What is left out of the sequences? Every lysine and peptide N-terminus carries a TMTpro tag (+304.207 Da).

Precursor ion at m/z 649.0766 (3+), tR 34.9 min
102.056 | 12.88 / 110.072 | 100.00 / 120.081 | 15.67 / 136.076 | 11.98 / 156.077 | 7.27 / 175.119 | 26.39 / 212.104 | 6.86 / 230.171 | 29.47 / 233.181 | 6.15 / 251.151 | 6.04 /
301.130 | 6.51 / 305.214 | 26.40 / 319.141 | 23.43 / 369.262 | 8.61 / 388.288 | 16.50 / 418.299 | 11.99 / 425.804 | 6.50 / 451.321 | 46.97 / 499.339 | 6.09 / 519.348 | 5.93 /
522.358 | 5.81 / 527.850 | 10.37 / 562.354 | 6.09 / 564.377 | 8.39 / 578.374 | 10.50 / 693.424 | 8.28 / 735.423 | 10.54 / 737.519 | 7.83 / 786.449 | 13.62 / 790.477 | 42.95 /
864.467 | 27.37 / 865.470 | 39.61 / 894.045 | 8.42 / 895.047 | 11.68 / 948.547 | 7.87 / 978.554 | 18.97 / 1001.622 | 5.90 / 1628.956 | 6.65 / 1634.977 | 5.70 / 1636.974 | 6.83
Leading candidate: KLFGTPNQK
Certainty: very high
Molecular formula: C71[13C]21H152N16[15N]6O22
Precursor error: +5.2 ppm
Matched intensity: 32%
Backbone bonds with an ion: 7 of 8
Measured neutral mass: 1944.208 Da
Order not fixed by the main ion series: N7-Q8
What each peak is: 120.081: imm. F, 305.214: tag ion, 369.262: b1++, 425.804: b2++, 451.321: y1+, 499.339: b3++, 527.850: b4++, 562.354: y2-NH3+, 578.374: b5++, 693.424: y3+, 737.519: b1+, 790.477: y4+, 948.547: y6+

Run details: Taxon: Mus musculus. Sample details: run type: fraction series; material: liver; fraction: 22. Proteins were digested with trypsin. The instrument was Orbitrap Exploris 480, and the fragmentation method was HCD.